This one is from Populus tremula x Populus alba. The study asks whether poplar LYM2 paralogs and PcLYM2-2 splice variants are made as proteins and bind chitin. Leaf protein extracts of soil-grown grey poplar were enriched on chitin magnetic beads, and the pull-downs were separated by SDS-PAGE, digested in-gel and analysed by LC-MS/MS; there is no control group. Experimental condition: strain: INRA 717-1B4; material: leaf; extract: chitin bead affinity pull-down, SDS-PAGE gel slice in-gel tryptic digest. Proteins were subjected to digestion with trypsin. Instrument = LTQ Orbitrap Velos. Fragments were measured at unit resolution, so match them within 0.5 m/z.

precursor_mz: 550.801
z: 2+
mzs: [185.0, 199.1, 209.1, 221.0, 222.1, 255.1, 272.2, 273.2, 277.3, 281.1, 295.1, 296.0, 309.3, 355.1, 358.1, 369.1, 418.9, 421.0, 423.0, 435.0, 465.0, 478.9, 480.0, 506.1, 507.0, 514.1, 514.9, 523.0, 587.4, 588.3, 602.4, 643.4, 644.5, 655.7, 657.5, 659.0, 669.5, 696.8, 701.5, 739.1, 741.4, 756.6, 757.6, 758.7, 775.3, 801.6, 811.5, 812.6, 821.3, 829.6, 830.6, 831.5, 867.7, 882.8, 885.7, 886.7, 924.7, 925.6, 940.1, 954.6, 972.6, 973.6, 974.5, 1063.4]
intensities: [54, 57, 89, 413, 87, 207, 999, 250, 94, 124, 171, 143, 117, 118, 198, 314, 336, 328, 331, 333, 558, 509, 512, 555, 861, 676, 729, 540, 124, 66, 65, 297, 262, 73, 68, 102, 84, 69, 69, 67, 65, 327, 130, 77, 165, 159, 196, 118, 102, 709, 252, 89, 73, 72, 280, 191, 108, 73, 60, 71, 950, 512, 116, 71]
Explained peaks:
272.2 y2
514.1 y4
643.4 y5
756.6 y6
885.7 y7
972.6 y8
587.4 b5
829.6 b7
255.1 y2-NH3
867.7 y7-H2O
954.6 y8-H2O
199.1 b2-NH3
811.5 b7-H2O
757.6 y6+i
812.6 b7-H2O+i
830.6 b7+i
886.7 y7+i
973.6 y8+i
Sequences that fit:
#1 KSELEIEPR (secure, 99%)
Molecular formula: C47H81N13O17 | Intensity explained: 39% | Bond coverage: 6 of 8 | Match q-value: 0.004 | Observed mass: 1099.587 Da | Order taken from the database: I6-E7, P8-R9